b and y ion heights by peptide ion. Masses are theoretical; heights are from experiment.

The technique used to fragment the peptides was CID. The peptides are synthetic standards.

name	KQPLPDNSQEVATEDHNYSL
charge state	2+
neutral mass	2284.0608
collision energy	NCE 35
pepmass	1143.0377
# MZ,rel_int,assignment
354.214,4,b3
382.197,3,y3
467.298,106,b4
496.240,20,y4
564.350,8,b5
569.280,4,b10++
633.299,159,y5
639.286,5,y11++
654.333,25,b12++
679.377,178,b6
703.315,2,y12++
704.857,1,b13++
748.326,140,y6
769.378,12,b14++
793.420,30,b7
826.892,28,b15++
861.366,10,y15++
877.369,101,y7
880.452,36,b8
895.421,136,b16++
952.443,417,b17++
966.435,38,y17++
978.416,280,y8
1008.511,73,b9
1014.961,999,y18++
1033.974,695,b18++
1049.453,421,y9
1077.490,353,b19++
1078.990,152,y19++
1137.553,1,b10
1148.522,94,y10
1236.622,290,b11
1277.564,89,y11
1307.659,197,b12
1405.623,26,y12
1408.707,83,b13
1492.655,76,y13
1537.749,151,b14
1606.698,251,y14
1652.776,201,b15
1721.725,14,y15
1789.835,36,b16
1818.778,405,y16
1903.878,1,b17
1931.862,10,y17

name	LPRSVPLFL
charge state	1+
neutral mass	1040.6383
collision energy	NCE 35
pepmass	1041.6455
# MZ,rel_int,assignment
367.245,44,b3
392.254,11,y3
454.277,64,b4
489.307,125,y4
553.346,121,b5
588.376,13,y5
650.398,18,b6
675.408,3,y6
763.482,58,b7
831.509,499,y7
910.551,359,b8
928.561,999,y8

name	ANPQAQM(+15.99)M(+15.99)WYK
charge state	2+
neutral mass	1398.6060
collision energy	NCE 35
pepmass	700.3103
# MZ,rel_int,assignment
283.140,1,b3
310.176,10,y2
411.199,4,b4
482.236,9,b5
495.215,1,y7++
496.255,11,y3
559.244,2,y8++
607.770,999,y9++
610.294,9,b6
643.291,10,y4
757.330,6,b7
790.326,13,y5
904.365,6,b8
918.385,25,y6
989.422,25,y7
1090.444,11,b9
1117.480,3,y8
1214.533,13,y9
1253.508,14,b10

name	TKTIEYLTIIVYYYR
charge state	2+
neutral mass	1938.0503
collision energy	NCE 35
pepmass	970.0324
# MZ,rel_int,assignment
331.198,26,b3
338.182,44,y2
425.239,31,b7++
444.282,56,b4
501.246,138,y3
532.305,24,b9++
573.324,112,b5
588.847,33,b10++
602.342,64,y9++
638.382,28,b11++
664.309,500,y4
719.913,78,b12++
736.388,166,b6
748.395,72,y11++
763.377,548,y5
801.445,73,b13++
849.472,426,b7
855.461,194,y13++
876.461,999,y6
919.509,197,y14++
950.519,254,b8
989.545,335,y7
1063.603,527,b9
1090.593,951,y8
1176.688,330,b10
1203.677,553,y9
1275.756,303,b11
1366.741,582,y10
1438.819,160,b12
1495.783,401,y11
1601.883,70,b13
1608.867,219,y12
1709.915,340,y13
1764.946,43,b14

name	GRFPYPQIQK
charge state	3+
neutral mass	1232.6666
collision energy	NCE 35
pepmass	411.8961
# MZ,rel_int,assignment
138.089,2,y2++
147.113,42,y1
181.103,21,b3++
214.130,10,b2
229.629,91,b4++
275.171,23,y2
307.187,999,y5++
311.161,380,b5++
359.687,150,b6++
361.198,126,b3
388.255,93,y3
423.716,74,b7++
437.245,11,y7++
458.251,61,b4
480.259,52,b8++
510.779,15,y8++
516.314,76,y4
544.288,135,b9++
613.367,947,y5
621.314,395,b5
718.367,5,b6
776.430,4,y6
846.426,2,b7
959.510,1,b8

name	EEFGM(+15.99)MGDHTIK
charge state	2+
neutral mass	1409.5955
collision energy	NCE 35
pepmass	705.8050
# MZ,rel_int,assignment
259.092,62,b2
260.197,46,y2
335.680,14,y6++
361.245,93,y3
406.161,15,b3
463.182,31,b4
474.717,54,y8++
498.303,205,y4
503.228,126,y9++
576.762,999,y10++
610.218,94,b5
613.330,86,y5
632.752,68,b11++
641.284,210,y11++
670.352,443,y6
741.258,36,b6
798.280,14,b7
801.392,274,y7
913.307,272,b8
948.428,97,y8
1005.449,247,y9
1050.366,51,b9
1151.413,61,b10
1152.518,141,y10
1264.497,158,b11
1281.560,17,y11

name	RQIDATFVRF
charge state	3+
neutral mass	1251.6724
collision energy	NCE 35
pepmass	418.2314
# MZ,rel_int,assignment
143.087,14,b2++
166.086,472,y1
211.132,29,y3++
257.143,76,b4++
284.666,627,y4++
285.167,627,b2
292.661,83,b5++
322.187,187,y2
335.190,429,y5++
343.185,451,b6++
370.708,89,y6++
398.251,129,b3
421.256,122,y3
428.222,24,y7++
466.253,212,b8++
513.278,210,b4
544.304,618,b9++
568.324,999,y4
584.315,390,b5
669.372,137,y5
685.363,341,b6
740.409,33,y6
832.431,21,b7
855.436,6,y7

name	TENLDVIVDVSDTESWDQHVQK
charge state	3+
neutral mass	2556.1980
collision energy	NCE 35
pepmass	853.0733
# MZ,rel_int,assignment
231.098,1,b2
256.153,1,y4++
275.171,2,y2
320.182,1,y5++
345.140,47,b3
374.240,4,y3
458.225,42,b4
511.299,6,y4
514.251,6,y8++
573.251,64,b5
639.357,5,y5
672.320,88,b6
754.384,7,y6
785.404,62,b7
837.374,273,y14++
884.472,33,b8
886.908,487,y15++
940.464,5,y7
943.450,877,y16++
992.984,433,y17++
999.499,7,b9
1027.496,3,y8
1050.498,999,y18++
1092.490,3,b19++
1098.568,18,b10
1107.040,266,y19++
1156.538,23,y9
1164.061,952,y20++
1185.600,6,b11
1228.582,8,y21++
1257.586,1,y10
1300.627,4,b12
1372.613,1,y11
1401.674,1,b13
1459.645,1,y12
1530.717,2,b14
1558.713,1,y13
1617.749,1,b15
1673.740,4,y14
1772.809,2,y15

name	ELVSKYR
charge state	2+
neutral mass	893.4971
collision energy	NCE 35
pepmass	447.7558
# MZ,rel_int,assignment
175.119,80,y1
243.134,341,b2
277.158,139,y4++
279.168,8,b5++
326.692,617,y5++
338.182,292,y2
342.202,77,b3
360.700,3,b6++
383.235,613,y6++
429.234,242,b4
466.277,193,y3
553.309,999,y4
557.329,710,b5
652.378,676,y5
720.393,41,b6
765.462,30,y6

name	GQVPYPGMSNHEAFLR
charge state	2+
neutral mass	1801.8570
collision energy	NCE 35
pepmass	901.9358
# MZ,rel_int,assignment
285.156,15,b3
288.203,4,y2
382.208,9,b4
435.271,10,y3
487.246,6,y8++
506.309,23,y4
545.272,26,b5
552.766,4,y9++
581.277,7,y10++
629.803,390,y11++
635.351,19,y5
642.325,12,b6
649.285,4,b12++
684.804,2,b13++
699.346,10,b7
711.335,36,y12++
758.338,3,b14++
759.862,999,y13++
772.410,28,y6
809.396,98,y14++
830.387,32,b8
873.425,18,y15++
886.453,31,y7
917.419,5,b9
973.485,49,y8
1031.462,3,b10
1104.526,19,y9
1161.547,24,y10
1168.520,12,b11
1258.600,309,y11
1297.563,18,b12
1368.600,9,b13
1421.663,15,y12
1515.669,7,b14
1518.716,142,y13
1617.784,3,y14
1628.753,11,b15

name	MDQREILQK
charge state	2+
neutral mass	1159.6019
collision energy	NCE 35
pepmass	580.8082
# MZ,rel_int,assignment
247.075,4,b2
251.173,1,y4++
266.121,1,b4++
275.171,22,y2
330.642,3,b5++
375.133,3,b3
387.184,8,b6++
388.255,40,y3
393.745,2,y6++
443.726,15,b7++
457.775,999,y7++
501.340,46,y4
507.755,9,b8++
515.288,22,y8++
531.234,12,b4
630.382,10,y5
660.277,81,b5
773.361,103,b6
786.483,12,y6
886.445,176,b7
914.542,5,y7
1014.504,141,b8
1029.569,8,y8

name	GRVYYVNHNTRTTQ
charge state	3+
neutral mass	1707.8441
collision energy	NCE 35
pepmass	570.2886
# MZ,rel_int,assignment
214.130,31,b2
248.124,31,y2
253.140,3,y4++
313.198,13,b3
320.166,14,b5++
349.172,9,y3
360.685,10,y6++
369.700,26,b6++
426.722,10,b7++
429.215,390,y7++
476.262,50,b4
486.236,483,y8++
495.251,529,b8++
505.273,101,y4
535.771,48,y9++
552.273,304,b9++
602.797,56,b10++
606.321,528,y5
617.302,51,y10++
639.325,240,b5
680.847,85,b11++
720.363,999,y6
731.371,70,b12++
738.393,322,b6
748.368,126,y12++
781.895,310,b13++
826.419,5,y13++
852.436,658,b7
857.422,197,y7
971.465,92,y8
989.495,13,b8
1070.534,5,y9
1103.538,1,b9
1204.586,1,b10
1233.597,2,y10

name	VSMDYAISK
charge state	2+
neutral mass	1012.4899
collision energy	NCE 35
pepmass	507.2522
# MZ,rel_int,assignment
147.113,4,y1
187.108,202,b2
234.145,97,y2
291.168,1,y5++
318.148,10,b3
347.229,53,y3
348.682,1,y6++
414.202,204,y7++
418.266,70,y4
433.175,85,b4
457.718,45,y8++
581.329,158,y5
596.238,19,b5
667.276,24,b6
696.356,366,y6
780.360,60,b7
827.397,999,y7
867.392,14,b8
914.429,369,y8

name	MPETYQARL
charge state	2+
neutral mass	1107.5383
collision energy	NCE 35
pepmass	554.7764
# MZ,rel_int,assignment
229.101,27,b2
244.153,1,y4++
288.203,36,y2
325.685,7,y5++
358.143,94,b3
359.240,88,y3
376.208,7,y6++
440.730,24,y7++
459.191,36,b4
487.299,98,y4
489.229,999,b8++
489.256,999,y8++
622.254,13,b5
650.362,128,y5
750.313,19,b6
751.410,168,y6
821.350,7,b7
880.452,151,y7
977.451,150,b8
977.505,150,y8